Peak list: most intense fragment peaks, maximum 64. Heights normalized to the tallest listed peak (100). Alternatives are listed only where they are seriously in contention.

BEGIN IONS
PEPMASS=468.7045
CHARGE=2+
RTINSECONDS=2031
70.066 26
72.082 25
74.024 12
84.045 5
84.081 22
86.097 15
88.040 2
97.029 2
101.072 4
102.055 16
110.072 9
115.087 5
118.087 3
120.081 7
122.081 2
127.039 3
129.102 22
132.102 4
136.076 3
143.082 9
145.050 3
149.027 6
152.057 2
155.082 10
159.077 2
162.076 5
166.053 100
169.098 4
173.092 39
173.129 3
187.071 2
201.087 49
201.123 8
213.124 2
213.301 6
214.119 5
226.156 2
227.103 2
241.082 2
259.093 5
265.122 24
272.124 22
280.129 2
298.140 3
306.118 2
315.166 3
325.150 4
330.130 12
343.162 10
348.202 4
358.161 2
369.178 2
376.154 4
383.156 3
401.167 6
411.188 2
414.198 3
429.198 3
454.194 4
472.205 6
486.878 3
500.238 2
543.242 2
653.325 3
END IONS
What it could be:
* AEAAAEEVM(ox) (near certain)
Modified residues: oxidation on M9
Elemental formula: C37H61N9O17S
Precursor mass error: +4.1 ppm
Matched intensity: 63%
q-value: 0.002
Protein: Nucleosome assembly protein 1-like 5 (NAP1L5, Q96NT1)
Species: Homo sapiens
Peak labels:
72.08 → immonium V
84.05 → immonium E-H2O
102.06 → immonium E
115.09 → int. AA-CO
143.08 → int. AA
166.05 → y1
173.09 → a2
201.09 → b2
201.12 → y2-CH4SO
214.12 → int. AAA
241.08 → int. EE-H2O
259.09 → int. EE
265.12 → y2
272.12 → b3
315.17 → a4
325.15 → b4-H2O
330.13 → int. AEE
343.16 → b4
358.16 → int. EEV
376.15 → y3-H2O
401.17 → int. AAEE
414.20 → b5
429.20 → int. AEEV
543.24 → b6

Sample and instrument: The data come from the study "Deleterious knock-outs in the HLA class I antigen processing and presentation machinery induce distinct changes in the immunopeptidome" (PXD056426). Species sampled: Homo sapiens. Conditions of this sample: strain: HAP1; material: cultured cells; extract: HLA class I immunopeptides (W6/32 immunoprecipitation). Digestion protocol: none (no protease). Instrument: Q Exactive HF (fragmentation by HCD).